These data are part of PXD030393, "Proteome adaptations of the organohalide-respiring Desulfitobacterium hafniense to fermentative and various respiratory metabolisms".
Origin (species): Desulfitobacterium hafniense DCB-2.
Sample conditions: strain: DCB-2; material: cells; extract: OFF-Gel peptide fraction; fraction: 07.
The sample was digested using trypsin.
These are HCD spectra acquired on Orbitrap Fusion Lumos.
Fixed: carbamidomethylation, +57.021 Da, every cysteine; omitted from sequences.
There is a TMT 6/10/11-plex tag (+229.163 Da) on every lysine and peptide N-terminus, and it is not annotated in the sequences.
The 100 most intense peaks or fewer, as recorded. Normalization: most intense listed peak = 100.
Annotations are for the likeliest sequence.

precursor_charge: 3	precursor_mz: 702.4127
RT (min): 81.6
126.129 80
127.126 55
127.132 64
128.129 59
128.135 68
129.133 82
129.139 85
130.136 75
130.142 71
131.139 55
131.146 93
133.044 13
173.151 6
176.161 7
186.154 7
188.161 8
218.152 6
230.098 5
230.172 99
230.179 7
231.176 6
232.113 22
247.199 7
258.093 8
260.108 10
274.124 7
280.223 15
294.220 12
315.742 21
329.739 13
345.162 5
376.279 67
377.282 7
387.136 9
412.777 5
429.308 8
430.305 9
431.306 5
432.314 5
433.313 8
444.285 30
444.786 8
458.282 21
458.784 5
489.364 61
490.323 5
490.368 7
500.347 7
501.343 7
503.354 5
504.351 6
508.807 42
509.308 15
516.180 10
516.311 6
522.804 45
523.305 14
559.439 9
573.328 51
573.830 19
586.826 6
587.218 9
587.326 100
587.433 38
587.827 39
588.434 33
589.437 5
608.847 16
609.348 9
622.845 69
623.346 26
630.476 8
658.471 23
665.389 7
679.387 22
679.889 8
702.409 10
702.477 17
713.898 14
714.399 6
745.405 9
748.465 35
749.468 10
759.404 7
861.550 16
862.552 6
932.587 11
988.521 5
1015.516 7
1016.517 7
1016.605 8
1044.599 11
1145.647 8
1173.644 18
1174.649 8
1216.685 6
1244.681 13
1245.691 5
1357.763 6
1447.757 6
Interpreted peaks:
- 376.279: y1 +K
- 489.364: y2 +I
- 748.465: y4 +CV
- 861.550: y5 +L
- 932.587: y6 +A
- 1447.757: y10
- 587.433: b1 +K
- 294.220: b1++
- 658.471: b2 +A
- 329.739: b2++
- 458.282: b4++ +PC
- 1044.599: b5 +E
- 522.804: b5++
- 1173.644: b6 +E
- 587.326: b6++
- 1244.681: b7 +A
- 622.845: b7++
- 1357.763: b8 +L
- 679.387: b8++
- 759.404: b9++ +C
- 559.439: a1
- 630.476: a2
- 1016.605: a5
- 1145.647: a6
- 1216.685: a7
- 702.409: prec+++
- 230.098: PC-CO internal
- 232.113: CV-CO internal
- 258.093: PC internal
- 260.108: CV internal
- 274.124: LC internal
- 345.162: ALC internal
- 387.136: PCE internal
- 516.180: PCEE internal
- 587.218: PCEEA internal
- 133.044: imm C(cam)
- 230.172: intact tag
- 126.129: reporter
- 127.126: reporter
- 127.132: reporter
- 128.129: reporter
- 128.135: reporter
- 129.133: reporter
- 129.139: reporter
- 130.136: reporter
- 130.142: reporter
- 131.139: reporter
- 131.146: reporter
- 231.176: intact tag isotope
- 377.282: y1 isotope
- 458.784: b4++ isotope
- 490.368: y2 isotope
- 523.305: b5++ isotope
- 587.827: b6++ isotope
- 623.346: b7++ isotope
- 679.889: b8++ isotope
- 749.468: y4 isotope
- 862.552: y5 isotope
- 1174.649: b6 isotope
- 1245.691: b7 isotope
Interpretation: KAPCEEALCVIK - 99%
PTMs: only the fixed ones
Calculated mass: 2104.1993 Da
Precursor error: +8.1 ppm
Explained intensity: 79%
Cleavages seen: 10 of 11
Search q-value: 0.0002
Source protein: Methyl-accepting chemotaxis sensory transducer (Dhaf_2177, B8FSK0)
Location: 6-17
Organism: Desulfitobacterium hafniense
Observed mass: 2104.216 Da
Stretches of unproven order: P3-C4